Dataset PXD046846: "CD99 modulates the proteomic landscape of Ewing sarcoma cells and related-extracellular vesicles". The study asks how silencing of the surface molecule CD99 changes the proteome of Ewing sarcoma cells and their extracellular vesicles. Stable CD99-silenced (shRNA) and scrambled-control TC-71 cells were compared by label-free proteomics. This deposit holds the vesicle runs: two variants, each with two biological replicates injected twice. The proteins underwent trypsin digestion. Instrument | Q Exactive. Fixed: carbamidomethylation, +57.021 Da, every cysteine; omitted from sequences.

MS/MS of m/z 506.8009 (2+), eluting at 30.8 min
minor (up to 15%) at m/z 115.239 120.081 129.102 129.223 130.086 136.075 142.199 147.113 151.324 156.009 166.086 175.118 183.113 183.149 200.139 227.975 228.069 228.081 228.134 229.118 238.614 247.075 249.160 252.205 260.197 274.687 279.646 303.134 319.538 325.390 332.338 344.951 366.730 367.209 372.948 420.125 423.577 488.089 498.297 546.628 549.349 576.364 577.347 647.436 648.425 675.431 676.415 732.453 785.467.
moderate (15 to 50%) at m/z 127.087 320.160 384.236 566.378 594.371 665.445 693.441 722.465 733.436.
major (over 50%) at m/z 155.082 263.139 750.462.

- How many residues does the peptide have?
  Number of residues: 9.

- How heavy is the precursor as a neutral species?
  1011.587 Da; that is (m/z − 1.00728) times 2.

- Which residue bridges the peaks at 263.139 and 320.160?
  With a residue mass of 57.021, glycine (G) matches the gap of 57.021.

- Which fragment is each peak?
  - 166.09: y1
- 263.14: y2
- 320.16: y3
- 785.47: y7
- 228.13: b2
- 384.24: b3
- 594.37: b5
- 693.44: b6
- 750.46: b7
- 367.21: b3-NH3
- 576.36: b5-H2O
- 577.35: b5-NH3
- 675.43: b6-H2O
- 676.42: b6-NH3
- 732.45: b7-H2O
- 733.44: b7-NH3
- 366.73: b7-H2O^2
- 200.14: a2
- 566.38: a5
- 665.45: a6
- 722.47: a7
- 127.09: internal-GP-CO
- 155.08: internal-GP
- 120.08: immonium F

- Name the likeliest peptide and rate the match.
  QVRPIVGPF - 99%

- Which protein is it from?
  Fibulin-1 (FBLN1, P23142), residues 662 to 670.

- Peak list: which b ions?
  b2, b3, b5, b6 and b7.

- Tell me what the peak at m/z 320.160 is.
  It is y3 at m/z 320.160: the last 3 residues (GPF), charge 1+.

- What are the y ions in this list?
  y1, y2, y3 and y7.